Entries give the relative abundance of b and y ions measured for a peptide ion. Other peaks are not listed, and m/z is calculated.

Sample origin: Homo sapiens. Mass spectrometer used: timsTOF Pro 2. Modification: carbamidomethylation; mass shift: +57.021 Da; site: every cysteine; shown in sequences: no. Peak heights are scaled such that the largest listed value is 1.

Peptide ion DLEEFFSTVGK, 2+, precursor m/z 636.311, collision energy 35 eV
229.118 0.220 = b2
303.203 0.217 = y3
358.161 0.364 = b3
404.250 0.160 = y4
487.203 0.356 = b4
491.282 0.649 = y5
634.272 0.149 = b5
638.351 0.333 = y6
781.340 0.147 = b6
785.419 0.720 = y7
914.462 0.694 = y8
1043.504 1.000 = y9

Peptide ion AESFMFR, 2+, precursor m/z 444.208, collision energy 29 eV
288.119 0.106 = b3
322.187 0.060 = y2
453.228 0.218 = y3
600.296 0.178 = y4
687.328 1.000 = y5
816.371 0.121 = y6

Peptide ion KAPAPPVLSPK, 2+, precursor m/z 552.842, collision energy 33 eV
244.166 0.882 = y2
331.198 0.832 = y3
640.403 0.924 = y6
661.403 0.370 = b7
737.456 1.000 = y7
774.487 0.613 = b8
808.493 0.521 = y8
861.519 0.529 = b9
905.545 0.403 = y9
976.583 0.403 = y10

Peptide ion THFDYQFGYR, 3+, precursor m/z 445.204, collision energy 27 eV
271.640 0.196 = y4++
338.182 0.113 = y2
386.182 0.081 = b3
395.204 0.395 = y3
501.209 1.000 = b4
542.272 0.365 = y4
616.778 0.233 = y9++
664.273 0.212 = b5
670.331 0.141 = y5
792.331 0.148 = b6

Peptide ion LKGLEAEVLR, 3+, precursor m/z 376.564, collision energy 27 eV
288.203 0.952 = y2
387.271 0.791 = y3
412.292 0.724 = b4
516.314 0.876 = y4
587.351 0.505 = y5
612.372 0.647 = b6
716.394 1.000 = y6
829.478 0.371 = y7

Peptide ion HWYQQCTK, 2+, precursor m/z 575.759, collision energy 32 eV
324.146 0.935 = b2
408.191 0.717 = y3
487.209 0.978 = b3
536.250 0.913 = y4
615.267 0.935 = b4
664.308 0.685 = y5
743.326 0.402 = b5
827.372 1.000 = y6
903.357 0.196 = b6
1013.451 0.598 = y7

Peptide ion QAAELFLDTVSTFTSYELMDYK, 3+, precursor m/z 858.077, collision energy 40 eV
310.176 0.613 = y2
400.183 0.486 = b4
425.203 0.370 = y3
513.267 0.403 = b5
556.244 0.437 = y4
648.794 0.729 = y10++
660.335 1.000 = b6
669.328 0.293 = y5
773.419 0.332 = b7
798.370 0.409 = y6
888.446 0.597 = b8
961.434 0.409 = y7
989.494 0.227 = b9
1030.482 0.332 = y17++
1048.466 0.332 = y8
1088.562 0.376 = b10
1149.513 0.332 = y9
1151.545 0.110 = y19++
1175.594 0.133 = b11
1296.582 0.204 = y10
1484.661 0.254 = y12

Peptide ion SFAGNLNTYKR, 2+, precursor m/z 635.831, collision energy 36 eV
235.108 0.429 = b2
306.145 0.268 = b3
466.277 0.323 = y3
477.209 0.293 = b5
567.325 0.520 = y4
590.293 0.429 = b6
681.368 1.000 = y5
794.452 0.657 = y6
908.495 0.561 = y7
965.516 0.338 = y8
968.447 0.207 = b9
1036.553 0.323 = y9